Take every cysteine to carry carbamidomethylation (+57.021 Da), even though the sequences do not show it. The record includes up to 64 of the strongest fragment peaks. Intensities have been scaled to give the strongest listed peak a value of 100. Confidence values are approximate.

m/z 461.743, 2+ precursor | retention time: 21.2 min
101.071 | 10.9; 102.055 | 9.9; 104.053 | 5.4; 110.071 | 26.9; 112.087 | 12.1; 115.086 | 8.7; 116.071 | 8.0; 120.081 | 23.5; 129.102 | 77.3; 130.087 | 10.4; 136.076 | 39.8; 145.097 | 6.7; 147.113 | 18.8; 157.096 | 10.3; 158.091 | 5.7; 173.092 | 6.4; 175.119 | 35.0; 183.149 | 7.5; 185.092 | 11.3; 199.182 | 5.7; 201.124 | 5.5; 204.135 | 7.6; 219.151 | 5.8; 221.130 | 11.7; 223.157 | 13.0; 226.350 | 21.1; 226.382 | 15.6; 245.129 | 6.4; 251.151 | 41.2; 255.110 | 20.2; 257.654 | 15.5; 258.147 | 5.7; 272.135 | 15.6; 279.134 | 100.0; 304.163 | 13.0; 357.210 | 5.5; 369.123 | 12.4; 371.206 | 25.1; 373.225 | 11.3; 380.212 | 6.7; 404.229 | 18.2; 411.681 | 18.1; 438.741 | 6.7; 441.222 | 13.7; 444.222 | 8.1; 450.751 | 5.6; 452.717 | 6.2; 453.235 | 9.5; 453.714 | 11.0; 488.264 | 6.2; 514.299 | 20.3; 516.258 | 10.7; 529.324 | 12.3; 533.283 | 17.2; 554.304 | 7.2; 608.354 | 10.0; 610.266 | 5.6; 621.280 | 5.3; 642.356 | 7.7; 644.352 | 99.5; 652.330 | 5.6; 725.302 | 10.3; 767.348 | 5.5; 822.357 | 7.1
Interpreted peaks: y_2 at 279.134; b_5 at 644.352; imm. Y at 136.076; b_6++ at 371.206; imm. F at 120.081; b_2-NH3 at 255.110; y_6++ at 404.229; b_2 at 272.135; int. RPFK at 529.324; imm. R-NH3 at 112.087; int. PFK at 373.225; b_4 at 516.258; prec-NH3++ at 453.235; y_4 at 554.304; a_4 at 488.264
Sequence: DRPFKPY, probability 95%
Bonds covered: 6 of 6
Species: Homo sapiens
Peptide ends: one end was not made by the enzyme

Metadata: The sample material stems from Homo sapiens. The study tests whether a molecular glue-based PROTAC (CV2a), linking a 14-3-3/ERα stabilizer to a VHL ligand, stabilizes the 14-3-3/ERα complex in cells. MCF7 cells were treated with vehicle (DMSO) or 10 µM CV2a for 6 or 24 h, and endogenous 14-3-3 was immunoprecipitated and its interactors were profiled by label-free LC-MS/MS. Conditions of this sample: strain: MCF7; material: cells; extract: pan-14-3-3 immunoprecipitation. The peptides result from digestion with trypsin. Run on Orbitrap Exploris 480, fragmented with HCD.